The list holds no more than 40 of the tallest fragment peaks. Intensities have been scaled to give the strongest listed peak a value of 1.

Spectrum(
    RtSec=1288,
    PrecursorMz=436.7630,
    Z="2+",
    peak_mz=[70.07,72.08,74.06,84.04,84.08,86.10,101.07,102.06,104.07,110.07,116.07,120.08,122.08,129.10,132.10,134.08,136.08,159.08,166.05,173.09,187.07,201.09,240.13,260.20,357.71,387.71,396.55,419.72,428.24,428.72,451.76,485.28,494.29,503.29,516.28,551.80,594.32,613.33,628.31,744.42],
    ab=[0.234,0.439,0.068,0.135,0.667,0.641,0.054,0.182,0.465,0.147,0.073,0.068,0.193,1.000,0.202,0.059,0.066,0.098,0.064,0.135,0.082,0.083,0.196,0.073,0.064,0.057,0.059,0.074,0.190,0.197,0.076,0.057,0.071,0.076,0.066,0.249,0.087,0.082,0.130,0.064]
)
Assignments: 84.04: imm E-H2O; 84.08: imm K-NH3; 86.10: imm L/I; 101.07: imm Q; 102.06: imm E; 132.10: y1; 240.13: b2-H2O; 260.20: y2; 613.33: b5; 744.42: y6
First choice: KELNQKL - tentative / KENLQKL - speculative / KEAGVQKL - speculative
Measured neutral mass: 871.511 Da

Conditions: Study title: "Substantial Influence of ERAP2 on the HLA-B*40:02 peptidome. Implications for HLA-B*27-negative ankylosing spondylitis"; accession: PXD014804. Organism of origin: Homo sapiens. Recorded for this sample: strain: HMy2.C1R transfected with HLA-B*40:02; material: B lymphoblastoid cells; extract: HLA class I-bound peptides (W6/32 immunoaffinity, acid elution). The peptides were analyzed without enzymatic digestion. The instrument in this experiment was Q Exactive; ions were fragmented by HCD.